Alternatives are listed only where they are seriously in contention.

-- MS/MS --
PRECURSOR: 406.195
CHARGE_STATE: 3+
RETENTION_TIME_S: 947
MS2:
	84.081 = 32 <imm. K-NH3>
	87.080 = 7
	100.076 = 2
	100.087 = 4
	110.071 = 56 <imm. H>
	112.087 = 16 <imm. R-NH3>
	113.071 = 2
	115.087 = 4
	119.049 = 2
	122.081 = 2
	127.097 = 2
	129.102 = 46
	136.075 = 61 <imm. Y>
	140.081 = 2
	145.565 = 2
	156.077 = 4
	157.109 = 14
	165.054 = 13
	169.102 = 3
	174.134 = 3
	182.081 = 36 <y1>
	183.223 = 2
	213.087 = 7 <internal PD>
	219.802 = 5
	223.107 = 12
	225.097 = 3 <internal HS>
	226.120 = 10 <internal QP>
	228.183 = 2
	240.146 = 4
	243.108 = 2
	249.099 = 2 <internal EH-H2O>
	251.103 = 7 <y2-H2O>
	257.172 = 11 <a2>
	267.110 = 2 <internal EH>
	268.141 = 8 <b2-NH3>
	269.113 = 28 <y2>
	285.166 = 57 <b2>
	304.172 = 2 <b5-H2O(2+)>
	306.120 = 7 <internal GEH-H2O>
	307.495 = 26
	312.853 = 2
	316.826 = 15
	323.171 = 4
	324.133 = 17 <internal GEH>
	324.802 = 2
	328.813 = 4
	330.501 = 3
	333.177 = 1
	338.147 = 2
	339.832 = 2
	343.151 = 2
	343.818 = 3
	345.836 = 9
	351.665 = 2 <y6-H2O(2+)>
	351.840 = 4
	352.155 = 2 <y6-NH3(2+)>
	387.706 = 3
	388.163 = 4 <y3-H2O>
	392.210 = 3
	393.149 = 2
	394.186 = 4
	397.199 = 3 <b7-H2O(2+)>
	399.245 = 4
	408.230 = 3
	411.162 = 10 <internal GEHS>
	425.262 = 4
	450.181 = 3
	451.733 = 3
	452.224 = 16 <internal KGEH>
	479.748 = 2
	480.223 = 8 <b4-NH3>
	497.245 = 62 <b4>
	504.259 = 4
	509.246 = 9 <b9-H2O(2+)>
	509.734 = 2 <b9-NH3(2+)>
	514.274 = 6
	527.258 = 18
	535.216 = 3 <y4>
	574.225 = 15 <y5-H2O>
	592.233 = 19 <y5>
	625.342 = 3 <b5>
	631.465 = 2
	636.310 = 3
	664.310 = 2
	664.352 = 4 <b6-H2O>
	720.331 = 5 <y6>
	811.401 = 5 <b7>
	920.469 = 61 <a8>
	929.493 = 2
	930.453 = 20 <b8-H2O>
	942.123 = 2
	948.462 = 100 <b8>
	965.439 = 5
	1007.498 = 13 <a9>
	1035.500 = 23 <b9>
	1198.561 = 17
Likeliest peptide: RQPDKGEHSY - 99%
Elemental formula: C51H77N17O18; Theoretical neutral mass: 1215.5632 Da; Explained intensity: 71%; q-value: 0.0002; Protein match: Target of EGR1 protein 1 (TOE1, Q96GM8); Position in protein: 107-116; Taxon: Homo sapiens; Order not fixed by the main ion series: R1-Q2, P3-D4

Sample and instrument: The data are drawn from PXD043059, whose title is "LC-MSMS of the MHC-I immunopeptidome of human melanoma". Sample organism: Homo sapiens. Sample conditions: extract: MHC class I immunoprecipitated peptides. Protease treatment was omitted before the peptides were measured. The peptides were measured on orbitrap.